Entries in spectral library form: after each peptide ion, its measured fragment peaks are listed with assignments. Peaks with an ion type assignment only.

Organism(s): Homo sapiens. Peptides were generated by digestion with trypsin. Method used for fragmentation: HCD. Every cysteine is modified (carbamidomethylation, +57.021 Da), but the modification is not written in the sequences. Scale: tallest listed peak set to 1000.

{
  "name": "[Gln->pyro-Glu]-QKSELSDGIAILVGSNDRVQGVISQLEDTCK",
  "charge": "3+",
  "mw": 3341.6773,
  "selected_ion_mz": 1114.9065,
  "mz": [1388.20, 1387.70, 1344.68, 1344.19, 1287.17, 1286.67, 1202.12, 1201.62, 1166.60, 1166.10, 1125.58, 1109.56, 1093.52, 1053.51, 1053.02, 1012.49, 1003.98, 1003.48, 980.43, 771.35, 765.34, 652.26, 569.29, 551.28, 541.30, 523.22, 456.21, 438.20, 408.19, 327.17, 309.15, 307.14, 240.13, 217.08, 147.11, 129.10],
  "intensity": [817, 427, 377, 201, 565, 296, 1000, 506, 392, 243, 311, 694, 224, 626, 341, 270, 690, 473, 423, 275, 316, 343, 426, 241, 454, 588, 746, 239, 705, 398, 251, 711, 496, 319, 237, 513],
  "assignment": ["y26++ 13C", "y26++", "y25++ 13C", "y25++", "y24++ 13C", "y24++", "y22++ 13C", "y22++", "y21++ 13C", "y21++", "b11+", "y20++", "y9+", "y19++ 13C", "y19++", "b10+", "y18++ 13C", "y18++", "y8+", "b7+", "y6+", "y5+", "b5+", "b5-H2O+", "a5+", "y4+", "b4+", "b4-H2O+", "y3+", "b3+", "b3-H2O+", "y2+", "b2+", "SE internal", "y1+", "y1-H2O+"]
}
Confidence: confident, 99%